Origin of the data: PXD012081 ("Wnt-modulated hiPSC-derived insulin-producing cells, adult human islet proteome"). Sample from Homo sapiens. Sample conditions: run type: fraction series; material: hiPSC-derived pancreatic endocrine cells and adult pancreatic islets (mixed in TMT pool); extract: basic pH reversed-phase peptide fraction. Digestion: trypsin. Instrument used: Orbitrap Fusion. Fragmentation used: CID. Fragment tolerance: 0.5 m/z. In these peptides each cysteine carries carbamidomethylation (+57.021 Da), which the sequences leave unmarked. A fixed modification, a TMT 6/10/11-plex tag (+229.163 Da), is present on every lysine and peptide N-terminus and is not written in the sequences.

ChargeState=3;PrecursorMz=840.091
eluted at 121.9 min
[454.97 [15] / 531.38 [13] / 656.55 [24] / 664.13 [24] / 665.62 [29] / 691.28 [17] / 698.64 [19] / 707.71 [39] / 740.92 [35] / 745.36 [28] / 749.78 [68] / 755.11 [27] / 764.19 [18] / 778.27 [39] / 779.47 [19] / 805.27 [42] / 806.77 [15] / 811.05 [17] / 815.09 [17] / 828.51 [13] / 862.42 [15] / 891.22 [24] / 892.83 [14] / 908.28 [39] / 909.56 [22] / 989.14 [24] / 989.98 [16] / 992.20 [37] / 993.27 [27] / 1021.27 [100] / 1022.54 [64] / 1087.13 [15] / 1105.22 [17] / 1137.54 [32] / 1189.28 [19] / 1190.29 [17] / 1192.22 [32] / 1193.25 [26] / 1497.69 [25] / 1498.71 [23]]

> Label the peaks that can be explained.
mz,ion
691.28,y5
778.27,y6
891.22,y7
992.20,y8
1105.22,y9
1192.22,y10
665.62,y11^2
1497.69,y13
749.78,y13^2
745.36,b4
908.28,b5
1021.27,b6
1189.28,b8
664.13,b9^2
707.71,b10^2
764.19,b11^2
698.64,b10-NH3^2 or b10-H2O^2
862.42,b13-NH3^2 or b13-H2O^2
779.47,y6 iso1
993.27,y8 iso1
1190.29,b8 iso1
1193.25,y10 iso1
1498.71,y13 iso1

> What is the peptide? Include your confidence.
{"CLQNYIPAHSLTLSCPVCR": "firm"}